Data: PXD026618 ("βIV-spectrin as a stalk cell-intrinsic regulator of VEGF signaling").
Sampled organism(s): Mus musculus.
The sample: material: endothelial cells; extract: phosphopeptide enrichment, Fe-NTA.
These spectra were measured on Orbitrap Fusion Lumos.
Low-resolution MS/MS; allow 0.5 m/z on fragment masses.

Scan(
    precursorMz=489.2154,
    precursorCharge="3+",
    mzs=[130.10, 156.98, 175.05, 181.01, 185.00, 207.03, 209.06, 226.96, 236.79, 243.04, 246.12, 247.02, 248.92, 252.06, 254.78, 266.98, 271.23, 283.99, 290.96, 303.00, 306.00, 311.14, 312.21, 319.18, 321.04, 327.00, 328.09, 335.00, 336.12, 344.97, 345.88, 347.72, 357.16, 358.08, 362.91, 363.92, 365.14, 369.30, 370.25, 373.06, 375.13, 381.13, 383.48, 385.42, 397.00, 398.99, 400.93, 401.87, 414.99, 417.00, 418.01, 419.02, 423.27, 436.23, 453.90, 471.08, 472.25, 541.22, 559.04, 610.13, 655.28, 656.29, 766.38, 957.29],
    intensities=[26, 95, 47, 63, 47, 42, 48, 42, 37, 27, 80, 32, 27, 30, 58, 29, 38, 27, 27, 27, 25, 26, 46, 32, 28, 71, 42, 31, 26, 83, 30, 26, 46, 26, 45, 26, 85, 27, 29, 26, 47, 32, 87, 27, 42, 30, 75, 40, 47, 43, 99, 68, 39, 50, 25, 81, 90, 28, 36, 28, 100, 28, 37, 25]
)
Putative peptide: EPAIS[+79.9663]SQNSPEAR (possible, 60%) / EPAISSQNS[+79.9663]PEAR (unlikely, 30%) / EPAISS[+79.9663]QNSPEAR (unlikely, 10%)
Protein's organism: Mus musculus
Explained peaks, taking the likeliest candidate: [(175.05, "y1"), (246.12, "y2"), (375.13, "y3"), (472.25, "y4"), (559.04, "y5"), (226.96, "b2"), (397.00, "b7^2+"), (541.22, "y5-18"), (283.99, "b6-98^2+")]